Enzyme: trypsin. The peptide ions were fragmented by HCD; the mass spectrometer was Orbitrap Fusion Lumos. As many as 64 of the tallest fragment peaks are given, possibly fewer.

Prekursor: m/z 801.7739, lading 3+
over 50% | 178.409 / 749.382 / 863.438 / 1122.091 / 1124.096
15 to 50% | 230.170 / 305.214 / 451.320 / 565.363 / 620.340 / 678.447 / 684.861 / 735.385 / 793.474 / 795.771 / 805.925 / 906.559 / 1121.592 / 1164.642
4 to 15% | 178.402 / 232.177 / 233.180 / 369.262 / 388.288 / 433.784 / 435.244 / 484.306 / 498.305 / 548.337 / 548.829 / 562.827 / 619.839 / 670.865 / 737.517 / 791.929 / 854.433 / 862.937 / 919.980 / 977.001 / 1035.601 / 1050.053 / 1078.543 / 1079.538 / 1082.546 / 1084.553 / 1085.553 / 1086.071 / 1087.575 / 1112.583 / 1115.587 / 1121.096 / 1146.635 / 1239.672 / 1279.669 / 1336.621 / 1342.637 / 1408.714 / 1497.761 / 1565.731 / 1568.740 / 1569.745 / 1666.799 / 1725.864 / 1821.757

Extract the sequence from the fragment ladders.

In neutral form, the 3+ precursor at m/z 801.7739 has a mass of 2402.300 Da.

Here is the y series, read from the C-terminus and starting from water plus a proton (19.018):
y1 451.320: +432.302 = K(+304.21)
y2 565.363: +114.043 = N
y3 678.447: +113.084 = L/I
y4 793.474: +115.027 = D
y5 906.559: +113.085 = L/I
y6 1035.601: +129.042 = E
y7 1164.642: +129.041 = E
y8 1279.669: +115.027 = D
y9 1408.714: +129.045 = E
y11 1666.799: +258.085 = possibly E + E
Gap between the last y ion and the whole peptide (MH+): 736.51 = K(+304.21) with the terminal +304.21

We read the b series from the N-terminus, starting from a proton (1.007):
b1 737.517: +736.510 = K(+304.21) with the terminal +304.21
b 1239.672: +502.155 = a stretch that the mass alone does not identify
b 1497.761: +258.089 = possibly E + E
b 1725.864: +228.103 = perhaps D + L/I, or E + V, or M + P, or N + N (order unknown)
What remains between the final b ion and the whole peptide (MH+, less water)? 659.43 = a stretch that the mass alone does not identify

Result: (tmtpro)-K(tmtpro)(258.085 Da)EDEELDLNK(tmtpro), incomplete where a mass is shown. L = Leu or Ile.

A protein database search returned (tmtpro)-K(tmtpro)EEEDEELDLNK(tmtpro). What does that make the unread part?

258.085: EE, 258.085 by calculation
Calculated mass 2402.300 Da; observed 2402.300 Da.

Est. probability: 0.99
Annotated peaks:
b(9)(2+)	863.438
b(7)(2+)	749.382
b(5)(2+)	620.340
y(3)	678.447
y(2)	565.363
y(4)	793.474
y(1)	451.320
b(6)(2+)	684.861
b(8)(2+)	805.925
cleaved tag	305.214
y(5)	906.559
y(7)	1164.642
precursor-H2O(3+)	795.771
b(10)(2+)	919.980
b(4)(2+)	562.827
b(11)(2+)	977.001
b(5)	1239.672
y(6)	1035.601
b(3)(2+)	498.305
b(9)	1725.864
y(8)	1279.669
b(1)(2+)	369.262
b(2)(2+)	433.784
b(7)	1497.761
b(1)	737.517
b(9)-H2O(2+)	854.433
y(2)-NH3	548.337
y(9)	1408.714
y(7)-H2O	1146.635
y(11)	1666.799